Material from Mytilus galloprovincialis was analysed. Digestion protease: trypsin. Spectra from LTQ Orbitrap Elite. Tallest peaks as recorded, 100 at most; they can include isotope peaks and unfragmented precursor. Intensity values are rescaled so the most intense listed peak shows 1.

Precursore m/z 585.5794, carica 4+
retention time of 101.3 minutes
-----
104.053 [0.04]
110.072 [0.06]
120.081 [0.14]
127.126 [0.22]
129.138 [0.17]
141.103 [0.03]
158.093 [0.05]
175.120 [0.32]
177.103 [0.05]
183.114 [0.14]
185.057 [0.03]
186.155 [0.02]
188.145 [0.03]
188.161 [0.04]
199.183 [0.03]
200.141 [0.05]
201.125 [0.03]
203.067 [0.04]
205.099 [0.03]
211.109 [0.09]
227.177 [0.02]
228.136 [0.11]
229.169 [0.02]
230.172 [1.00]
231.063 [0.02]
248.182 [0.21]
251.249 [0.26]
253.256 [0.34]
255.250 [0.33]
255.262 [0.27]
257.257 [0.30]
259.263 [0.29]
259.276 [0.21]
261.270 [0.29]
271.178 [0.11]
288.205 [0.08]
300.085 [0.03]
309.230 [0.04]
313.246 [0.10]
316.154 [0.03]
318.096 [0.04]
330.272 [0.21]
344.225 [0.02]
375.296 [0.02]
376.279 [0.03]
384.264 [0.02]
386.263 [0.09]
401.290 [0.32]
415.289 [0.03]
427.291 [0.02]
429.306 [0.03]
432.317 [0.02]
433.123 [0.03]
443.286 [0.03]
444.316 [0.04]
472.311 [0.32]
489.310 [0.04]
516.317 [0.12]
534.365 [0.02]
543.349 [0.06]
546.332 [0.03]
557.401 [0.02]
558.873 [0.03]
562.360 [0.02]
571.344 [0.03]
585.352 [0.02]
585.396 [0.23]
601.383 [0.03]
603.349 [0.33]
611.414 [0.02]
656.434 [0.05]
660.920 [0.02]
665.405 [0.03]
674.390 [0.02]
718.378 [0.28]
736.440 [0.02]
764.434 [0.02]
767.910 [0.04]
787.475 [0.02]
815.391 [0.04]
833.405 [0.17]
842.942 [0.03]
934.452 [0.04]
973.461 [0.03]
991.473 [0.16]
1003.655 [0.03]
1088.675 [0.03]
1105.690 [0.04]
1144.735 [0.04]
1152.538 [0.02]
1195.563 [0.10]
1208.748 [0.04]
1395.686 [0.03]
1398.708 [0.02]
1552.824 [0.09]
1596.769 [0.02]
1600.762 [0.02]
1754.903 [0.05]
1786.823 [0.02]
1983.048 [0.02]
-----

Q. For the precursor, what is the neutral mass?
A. Result 2338.288 Da; calc: (m/z − 1.00728) × 4.

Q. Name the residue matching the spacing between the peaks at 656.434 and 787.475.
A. The gap is 131.041, which matches methionine (M), residue mass 131.040.

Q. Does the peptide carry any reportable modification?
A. The answer is yes: a TMT 6/10/11-plex tag on K3 and a TMT 6/10/11-plex tag on K6.

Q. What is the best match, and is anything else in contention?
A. LNK[+229.1629]AMK[+229.1629]GFGTDDSDLIR
Est. probability: 0.99

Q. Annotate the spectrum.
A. cleaved tag = 230.172; y5 = 603.349; y3 = 401.290; y1 = 175.120; y6 = 718.378; tag reporter = 127.126; tag reporter = 129.138; y7 = 833.405; y9 = 991.473; immonium F = 120.081; y4 = 516.317; b2 = 228.136; y2-17 = 271.178; y11 = 1195.563; b2-17 = 211.109; y12 = 1552.824; y2 = 288.205; int NK[+229.1629]A = 543.349; b4 = 656.434; a2 = 200.141; y14 = 1754.903; y1-17 = 158.093; immonium M = 104.053; int DDS = 318.096; y8 = 934.452; b6 = 1144.735; y7-18 = 815.391; y12-18^2 = 767.910; y9-18 = 973.461; int SDL = 316.154; b7^2 = 601.383; int DDSD = 433.123; int DDS-18 = 300.085; int MK[+229.1629]G = 546.332; int K[+229.1629]GF = 562.360; int NK[+229.1629]AM = 674.390; b5 = 787.475; y3-17 = 384.264; a3 = 557.401

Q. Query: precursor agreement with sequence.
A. Referenced to the computed m/z of 585.5753, the error is +7.0 ppm.

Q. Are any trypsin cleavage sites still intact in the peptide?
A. 2, C-terminal to K3 and K6.

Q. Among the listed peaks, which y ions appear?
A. y1, y2, y3, y4, y5, y6, y7, y8, y9, y11, y12 and y14.

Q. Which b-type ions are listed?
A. b2, b4, b5, b6 and b7.